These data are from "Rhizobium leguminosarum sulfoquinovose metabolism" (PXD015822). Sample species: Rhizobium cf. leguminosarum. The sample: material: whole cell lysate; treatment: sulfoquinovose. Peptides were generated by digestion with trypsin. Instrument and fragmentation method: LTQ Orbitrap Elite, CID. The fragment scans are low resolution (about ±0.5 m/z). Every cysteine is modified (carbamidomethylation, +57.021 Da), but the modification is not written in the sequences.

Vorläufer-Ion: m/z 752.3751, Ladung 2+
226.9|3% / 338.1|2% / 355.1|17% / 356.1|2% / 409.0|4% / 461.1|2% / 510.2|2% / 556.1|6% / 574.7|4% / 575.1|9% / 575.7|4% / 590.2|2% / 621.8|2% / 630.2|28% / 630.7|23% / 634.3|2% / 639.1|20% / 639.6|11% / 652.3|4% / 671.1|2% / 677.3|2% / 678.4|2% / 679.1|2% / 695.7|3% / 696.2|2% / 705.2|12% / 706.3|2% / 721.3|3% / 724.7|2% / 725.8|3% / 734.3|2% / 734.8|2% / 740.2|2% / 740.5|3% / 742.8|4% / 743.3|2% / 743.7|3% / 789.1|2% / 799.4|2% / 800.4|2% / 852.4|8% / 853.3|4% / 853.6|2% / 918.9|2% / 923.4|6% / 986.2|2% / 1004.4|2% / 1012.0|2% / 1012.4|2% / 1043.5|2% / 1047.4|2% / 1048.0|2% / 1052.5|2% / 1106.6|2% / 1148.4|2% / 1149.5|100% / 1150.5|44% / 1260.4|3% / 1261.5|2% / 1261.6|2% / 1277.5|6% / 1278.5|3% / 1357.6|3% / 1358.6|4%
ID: LLQPEAFDEWQK (0.99)
Mods: none | Molecular formula: C70H102N16O21 | Calculated monoisotopic mass: 1502.7405 Da | Precursor mass error: -3.3 ppm | Intensity explained: 69% | Bond coverage: 8 of 11 | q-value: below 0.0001 | Source protein: TRAP transporter substrate-binding protein (HLI17_10750, A0A7Y2R3Q5) | Protein positions: 296-307 | Neutral mass: 1502.736 Da
Explained peaks:
338.1 → b3-NH3
355.1 → b3
356.1 → b3 M+1
461.1 → y3
575.1 → y9^2+
630.2 → y10-H2O^2+
634.3 → b6-H2O
639.1 → y10^2+
652.3 → b6
695.7 → y11^2+
705.2 → y5
706.3 → y5 M+1
799.4 → b7
852.4 → y6
853.3 → y6 M+1
923.4 → y7
1043.5 → b9
1149.5 → y9
1150.5 → y9 M+1
1260.4 → y10-NH3
1261.5 → y10-NH3 M+1
1277.5 → y10
1278.5 → y10 M+1
1357.6 → b11